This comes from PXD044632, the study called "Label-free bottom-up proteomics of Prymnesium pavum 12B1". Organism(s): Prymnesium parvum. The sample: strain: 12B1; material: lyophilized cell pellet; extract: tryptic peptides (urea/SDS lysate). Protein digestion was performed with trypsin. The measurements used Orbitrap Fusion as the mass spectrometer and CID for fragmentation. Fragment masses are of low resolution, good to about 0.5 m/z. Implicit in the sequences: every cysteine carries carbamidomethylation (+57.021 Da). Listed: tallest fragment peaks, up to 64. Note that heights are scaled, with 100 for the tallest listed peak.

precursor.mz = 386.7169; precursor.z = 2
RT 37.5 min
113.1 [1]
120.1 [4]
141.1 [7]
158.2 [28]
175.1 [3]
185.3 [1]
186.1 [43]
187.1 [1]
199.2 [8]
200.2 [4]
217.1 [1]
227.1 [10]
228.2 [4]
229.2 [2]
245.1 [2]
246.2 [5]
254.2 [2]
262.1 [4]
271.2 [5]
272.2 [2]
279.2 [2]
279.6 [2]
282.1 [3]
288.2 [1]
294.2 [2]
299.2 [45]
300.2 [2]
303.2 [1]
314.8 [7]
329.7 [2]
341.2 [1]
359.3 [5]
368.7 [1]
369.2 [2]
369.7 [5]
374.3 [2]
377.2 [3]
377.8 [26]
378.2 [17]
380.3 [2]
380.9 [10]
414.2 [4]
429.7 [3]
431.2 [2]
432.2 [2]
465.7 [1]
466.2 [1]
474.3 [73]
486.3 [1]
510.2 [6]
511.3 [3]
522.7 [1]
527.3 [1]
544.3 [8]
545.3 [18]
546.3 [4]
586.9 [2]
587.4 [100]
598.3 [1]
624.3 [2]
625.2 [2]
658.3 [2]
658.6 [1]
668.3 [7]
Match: NAIDLAR (0.99)
Mods: none | Elemental formula: C32H57N11O11 | Mass error: -6.0 ppm | Share of listed intensity explained: 66% | Precursor neutral mass: 771.419 Da
Interpreted peaks: [(158.2, "a2 or y1-NH3"), (175.1, "y1"), (186.1, "b2"), (246.2, "y2"), (271.2, "a3"), (282.1, "b3-NH3"), (294.2, "y5++"), (299.2, "b3"), (359.3, "y3"), (377.8, "precursor-H2O++"), (414.2, "b4"), (474.3, "y4"), (510.2, "b5-NH3"), (587.4, "y5")]